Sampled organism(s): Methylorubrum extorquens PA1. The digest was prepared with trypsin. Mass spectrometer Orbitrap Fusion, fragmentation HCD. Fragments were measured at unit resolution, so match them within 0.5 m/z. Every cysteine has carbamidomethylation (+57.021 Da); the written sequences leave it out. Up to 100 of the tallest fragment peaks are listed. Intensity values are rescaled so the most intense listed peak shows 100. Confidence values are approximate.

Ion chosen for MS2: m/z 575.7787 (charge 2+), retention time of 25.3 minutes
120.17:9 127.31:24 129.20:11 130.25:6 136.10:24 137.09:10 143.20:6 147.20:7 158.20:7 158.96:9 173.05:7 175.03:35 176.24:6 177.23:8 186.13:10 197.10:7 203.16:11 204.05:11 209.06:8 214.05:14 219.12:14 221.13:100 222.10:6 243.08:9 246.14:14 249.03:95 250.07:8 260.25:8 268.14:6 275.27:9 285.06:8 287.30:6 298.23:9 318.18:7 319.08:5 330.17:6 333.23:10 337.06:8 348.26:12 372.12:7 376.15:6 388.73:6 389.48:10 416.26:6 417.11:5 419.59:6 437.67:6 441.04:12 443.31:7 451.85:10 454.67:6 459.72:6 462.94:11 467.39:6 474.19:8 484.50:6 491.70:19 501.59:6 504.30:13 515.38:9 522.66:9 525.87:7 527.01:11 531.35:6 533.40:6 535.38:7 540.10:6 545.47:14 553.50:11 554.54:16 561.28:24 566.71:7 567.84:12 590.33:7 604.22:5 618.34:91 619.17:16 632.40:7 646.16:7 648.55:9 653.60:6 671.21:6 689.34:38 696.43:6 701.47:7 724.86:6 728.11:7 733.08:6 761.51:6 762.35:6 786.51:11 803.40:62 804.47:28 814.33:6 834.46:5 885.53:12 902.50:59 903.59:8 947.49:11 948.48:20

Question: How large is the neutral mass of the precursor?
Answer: 1149.543 Da, calculated as (m/z − 1.00728) × 2.

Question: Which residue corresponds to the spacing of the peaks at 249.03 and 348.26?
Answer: Gap 99.23: valine (V), residue mass 99.07.

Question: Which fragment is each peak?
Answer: 175.03 y1 +R, 246.14 y2 +A, 504.30 y4 +EE, 561.28 y5 +G, 618.34 y6 +G, 689.34 y7 +A, 803.40 y8 +N, 902.50 y9 +V, 451.85 y9++, 249.03 b2 +TF, 348.26 b3 +V, 533.40 b5 +NA, 590.33 b6 +G, 158.20 y1-NH3, 330.17 b3-H2O, 515.38 b5-H2O, 221.13 a2, 948.48 a10, 120.17 imm F, 619.17 y6 iso1, 804.47 y8 iso1, 903.59 y9 iso1

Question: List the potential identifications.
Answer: TFVNAGGEEAR
Est. probability: 99%

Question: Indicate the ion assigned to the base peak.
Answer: m/z 221.13 represents a2, namely the first 2 residues (TF), charge 1+, minus CO.